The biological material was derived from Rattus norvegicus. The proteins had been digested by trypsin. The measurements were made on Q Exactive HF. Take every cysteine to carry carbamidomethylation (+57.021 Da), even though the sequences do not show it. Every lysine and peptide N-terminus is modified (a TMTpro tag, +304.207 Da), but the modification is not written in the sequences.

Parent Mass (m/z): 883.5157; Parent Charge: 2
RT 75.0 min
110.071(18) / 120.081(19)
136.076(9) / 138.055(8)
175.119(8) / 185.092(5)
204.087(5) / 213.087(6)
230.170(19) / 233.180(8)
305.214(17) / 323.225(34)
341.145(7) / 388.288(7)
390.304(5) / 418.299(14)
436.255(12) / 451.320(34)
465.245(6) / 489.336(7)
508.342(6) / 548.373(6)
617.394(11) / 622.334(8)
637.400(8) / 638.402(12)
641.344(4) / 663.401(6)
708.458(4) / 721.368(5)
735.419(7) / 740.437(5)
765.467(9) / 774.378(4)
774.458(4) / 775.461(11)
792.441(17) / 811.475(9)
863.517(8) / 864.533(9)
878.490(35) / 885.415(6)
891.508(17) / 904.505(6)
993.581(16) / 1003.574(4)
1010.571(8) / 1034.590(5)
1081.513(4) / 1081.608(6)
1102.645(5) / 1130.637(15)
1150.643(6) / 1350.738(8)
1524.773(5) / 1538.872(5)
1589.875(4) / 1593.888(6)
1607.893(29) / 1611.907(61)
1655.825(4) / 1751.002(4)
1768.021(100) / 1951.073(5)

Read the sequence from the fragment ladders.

The precursor at m/z 883.5157, charge 2+, has a neutral mass of 1765.017 Da.

From the C-terminus, the y series, with water plus one proton (19.018) as its origin:
y1 451.320: +432.302 = K(+304.21)
y2 637.400: +186.080 = W
y3 774.458: +137.058 = H
Remainder from the last y ion to MH+: 991.57 = an open gap

The b-ion series, read from the N-terminus, with a start of 1.007 (one proton):
b1 418.299: +417.292 = L/I with the terminal +304.21
b2 489.336: +71.037 = A
b3 617.394: +128.058 = Q

b 617.394 plus y 774.458 differs from the neutral mass plus two protons by 375.18 = an open gap

That gives LAQ<375.18>HWK; these steps do not settle the rest. Read L as L or I.

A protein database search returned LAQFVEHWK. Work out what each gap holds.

FVE weighs 375.179, for the gap of 375.18.
Its calculated mass is 1765.017 Da, and the precursor gives 1765.017.

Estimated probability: 0.99
Peak identities:
451.320: y1
637.400: y2
774.458: y3
418.299: b1
489.336: b2
617.394: b3
390.304: a1
110.071: H immonium
120.081: F immonium
305.214: tag ion